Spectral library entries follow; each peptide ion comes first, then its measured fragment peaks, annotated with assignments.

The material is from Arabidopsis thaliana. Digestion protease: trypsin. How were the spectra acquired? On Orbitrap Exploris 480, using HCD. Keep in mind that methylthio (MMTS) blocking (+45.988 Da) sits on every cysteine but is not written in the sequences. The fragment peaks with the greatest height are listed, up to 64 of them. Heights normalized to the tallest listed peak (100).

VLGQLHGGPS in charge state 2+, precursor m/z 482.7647
171.113 2 internal LG
185.165 100 a2
186.088 3 internal GQ
195.088 6 internal HG
203.103 11 y2
213.160 25 b2
223.156 3 internal LH-CO
227.292 2
251.151 5 internal LH
252.110 4 internal HGG
259.178 2
260.125 2 y3
270.182 2 b3
287.209 1
299.137 1 y4-H2O
299.172 5 internal LGQ
308.173 2 internal LHG
317.146 2 y4
365.194 2 internal LHGG
376.689 1 y8^2
391.210 2
408.237 9
419.204 1
424.226 1 y9-H2O^2
433.231 3 y9^2
436.195 3 y5-H2O
436.231 19 internal GQLH
454.206 33 y5
465.258 3
476.225 2
493.253 15
521.322 3
522.281 3
532.253 3
549.318 5
550.274 20
567.290 15 y6
606.338 3
647.329 2
663.359 7
677.337 2 y7-H2O
678.324 3 y7-NH3
695.350 4 y7
717.336 2
734.361 7 y8-H2O
735.348 5 y8-NH3
752.371 96 y8
762.429 4 b8
847.444 2 y9-H2O
865.455 29 y9
Estimated probability: 99%

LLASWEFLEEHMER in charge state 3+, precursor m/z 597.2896
120.081 36 F immonium
129.103 6
130.065 8
132.081 5
136.076 5
143.082 11
157.134 7 internal LA-CO
159.077 6 internal AS
159.092 48 W immonium
175.120 21 y1
185.129 5 internal LA
187.087 5
191.086 9
199.181 100 a2
216.102 6
227.176 48 b2
227.291 32
227.306 10
229.119 5
233.166 8 internal FL-CO
246.124 17 internal SW-CO
249.124 6
261.161 5 internal FL
274.119 23 internal SW
288.135 7 internal WE-CO
288.205 7
298.214 4 b3
299.103 5
304.163 6 y2
316.130 14 internal WE
327.147 14
403.163 11 internal SWE
435.201 7 y3
456.188 5
467.722 5
474.199 6 internal ASWE
541.762 5
545.753 9 y8^2
572.262 27 y4
601.270 12 y9-H2O^2
610.277 8 y9^2
610.777 8 y9^2 isotope
626.782 4
694.799 8 y10-NH3^2
701.304 27 y5
703.314 11 y10^2
746.834 4 y11^2
782.351 7 y12^2
782.852 7 y12^2 isotope
810.941 6
814.327 5
815.322 6
830.349 49 y6
916.385 5
934.441 5
943.433 53 y7
1082.535 4
1090.501 64 y8
1132.542 4
1202.530 7
1219.544 50 y9
1394.928 4
1405.607 5
1406.630 5
Estimated probability: 99%